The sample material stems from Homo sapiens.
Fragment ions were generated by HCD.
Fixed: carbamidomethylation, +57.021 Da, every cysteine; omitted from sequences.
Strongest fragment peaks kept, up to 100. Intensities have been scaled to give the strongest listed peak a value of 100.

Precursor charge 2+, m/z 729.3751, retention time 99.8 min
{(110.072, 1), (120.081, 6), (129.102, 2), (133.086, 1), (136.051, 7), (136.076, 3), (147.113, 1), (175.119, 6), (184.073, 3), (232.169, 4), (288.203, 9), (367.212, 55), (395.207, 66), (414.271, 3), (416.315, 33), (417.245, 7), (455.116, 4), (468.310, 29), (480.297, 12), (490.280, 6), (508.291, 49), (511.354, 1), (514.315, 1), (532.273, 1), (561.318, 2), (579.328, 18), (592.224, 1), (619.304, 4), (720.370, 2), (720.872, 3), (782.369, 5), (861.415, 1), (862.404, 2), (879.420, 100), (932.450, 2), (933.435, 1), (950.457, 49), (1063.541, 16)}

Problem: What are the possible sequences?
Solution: RTHLAPYSDELR
Est. probability: 0.99
Alternatives: none

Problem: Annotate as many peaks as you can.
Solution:
| m/z | ion |
|---|---|
| 175.119 | y1 |
| 288.203 | y2 |
| 417.245 | y3 |
| 532.273 | y4 |
| 619.304 | y5 |
| 782.369 | y6 |
| 879.420 | y7 |
| 950.457 | y8 |
| 1063.541 | y9 |
| 861.415 | y7-H2O |
| 932.450 | y8-H2O |
| 933.435 | y8-NH3 |
| 720.370 | prec-H2O 2+ |
| 592.224 | int PYSDE |
| 110.072 | imm H |
| 136.076 | imm Y |
| 720.872 | prec-H2O 2+ iso1 |

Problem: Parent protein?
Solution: Apolipoprotein A-I (APOA1, P02647), residues 184 to 195.

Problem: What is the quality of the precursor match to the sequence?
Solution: Error -4.5 ppm vs. calculated m/z 729.3784.